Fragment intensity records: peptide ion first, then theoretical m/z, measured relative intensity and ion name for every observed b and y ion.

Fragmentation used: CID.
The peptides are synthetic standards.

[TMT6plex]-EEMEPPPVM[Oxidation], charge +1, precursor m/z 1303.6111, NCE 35
1) 748.339:999 <b4>
2) 556.280:639 <y5>
3) 1138.565:410 <b8>
4) 845.391:240 <b5>
5) 619.296:130 <b3>
6) 488.255:100 <b2>
7) 459.227:70 <y4>
8) 942.444:60 <b6>
9) 1039.497:10 <b7>

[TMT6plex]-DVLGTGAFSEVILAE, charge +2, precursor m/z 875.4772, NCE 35
1) 1418.773:999 <b12>
2) 843.477:666 <b7>
3) 990.546:555 <b8>
4) 1305.689:555 <b11>
5) 557.350:444 <b3>
6) 1206.620:333 <b10>
7) 332.182:222 <y3>
8) 445.266:222 <y4>
9) 715.419:222 <b5>
10) 760.409:222 <y7>
11) 1193.605:222 <y12>
12) 1306.689:222 <y13>
13) 345.197:111 <b1>
14) 544.334:111 <y5>
15) 614.371:111 <b4>
16) 673.377:111 <y6>
17) 772.440:111 <b6>
18) 907.477:111 <y8>
19) 1077.578:111 <b9>

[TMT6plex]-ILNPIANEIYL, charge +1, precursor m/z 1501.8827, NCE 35
1) 1370.788:999 <b10>
2) 1207.725:989 <b9>
3) 1094.641:629 <b8>
4) 780.518:180 <b5>
5) 851.555:180 <b6>
6) 570.381:170 <b3>
7) 965.598:160 <b7>
8) 932.509:60 <y8>
9) 667.434:50 <b4>
10) 1046.552:30 <y9>
11) 456.338:20 <b2>

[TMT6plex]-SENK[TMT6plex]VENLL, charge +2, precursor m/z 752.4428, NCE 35
1) 686.895:999 <b8 2+>
2) 630.353:679 <b7 2+>
3) 573.332:330 <b6 2+>
4) 508.811:220 <b5 2+>
5) 459.276:160 <b4 2+>
6) 446.245:90 <b2>
7) 472.803:90 <y6 2+>
8) 1058.641:80 <y7>
9) 359.229:70 <y3>
10) 560.288:60 <b3>
11) 917.546:40 <b4>
12) 944.598:40 <y6>
13) 1016.614:40 <b5>
14) 1145.657:40 <b6>
15) 317.202:30 <b1>
16) 594.345:30 <y8 2+>
17) 1187.683:30 <y8>
18) 587.340:20 <y5>
19) 529.824:10 <y7 2+>
20) 1259.700:10 <b7>

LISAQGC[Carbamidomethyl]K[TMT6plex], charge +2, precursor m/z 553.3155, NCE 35
1) 440.231:999 <y6 2+>
2) 536.306:889 <y2>
3) 593.328:819 <y3>
4) 721.386:340 <y4>
5) 513.303:310 <b5>
6) 376.276:300 <y1>
7) 879.456:290 <y6>
8) 496.773:190 <y7 2+>
9) 361.197:120 <y4 2+>
10) 792.424:120 <y5>
11) 227.175:110 <b2>
12) 396.715:110 <y5 2+>
13) 730.355:90 <b7>
14) 314.207:80 <b3>
15) 385.245:60 <b4>
16) 570.325:60 <b6>

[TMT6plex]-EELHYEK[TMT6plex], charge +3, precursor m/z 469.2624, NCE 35
1) 668.382:999 <y3>
2) 601.339:819 <b3>
3) 459.766:769 <y5 2+>
4) 505.318:739 <y2>
5) 369.703:669 <b4 2+>
6) 488.255:629 <b2>
7) 376.276:460 <y1>
8) 451.234:410 <b5 2+>
9) 403.224:280 <y4 2+>
10) 515.756:240 <b6 2+>
11) 738.398:190 <b4>
12) 524.287:100 <y6 2+>
13) 334.694:80 <y3 2+>
14) 359.213:70 <b1>
15) 805.441:10 <y4>